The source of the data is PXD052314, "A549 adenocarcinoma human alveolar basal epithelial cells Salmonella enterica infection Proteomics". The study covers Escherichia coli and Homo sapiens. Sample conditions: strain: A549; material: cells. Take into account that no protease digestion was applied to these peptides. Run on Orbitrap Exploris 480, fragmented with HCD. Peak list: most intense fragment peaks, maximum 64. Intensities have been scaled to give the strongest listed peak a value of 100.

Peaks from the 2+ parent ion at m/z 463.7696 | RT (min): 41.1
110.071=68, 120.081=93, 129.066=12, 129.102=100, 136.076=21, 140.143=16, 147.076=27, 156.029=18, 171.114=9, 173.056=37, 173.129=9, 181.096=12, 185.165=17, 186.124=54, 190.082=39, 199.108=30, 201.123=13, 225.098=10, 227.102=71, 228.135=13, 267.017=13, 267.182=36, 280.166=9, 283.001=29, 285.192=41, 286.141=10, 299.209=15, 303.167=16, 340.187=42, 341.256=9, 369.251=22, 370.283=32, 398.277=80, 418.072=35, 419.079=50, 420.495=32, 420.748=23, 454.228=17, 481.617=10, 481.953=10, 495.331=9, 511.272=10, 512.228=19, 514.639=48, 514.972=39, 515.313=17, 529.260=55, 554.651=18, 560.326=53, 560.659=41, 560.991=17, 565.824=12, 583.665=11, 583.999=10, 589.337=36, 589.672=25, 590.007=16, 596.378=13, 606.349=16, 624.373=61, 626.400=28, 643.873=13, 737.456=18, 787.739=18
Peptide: GKVIPELNG (50%) or GKVLPELNG (50%)
Neutral mass: 925.525 Da
Marked peaks (best match): 173.056 -> y2-NH3, 186.124 -> b2, 190.082 -> y2, 267.182 -> b3-H2O, 285.192 -> b3, 286.141 -> y3-NH3, 303.167 -> y3, 340.187 -> int IPE, 341.256 -> int KVI, 370.283 -> a4, 398.277 -> b4, 454.228 -> int PELN, 495.331 -> b5, 529.260 -> y5, 596.378 -> a6, 624.373 -> b6, 737.456 -> b7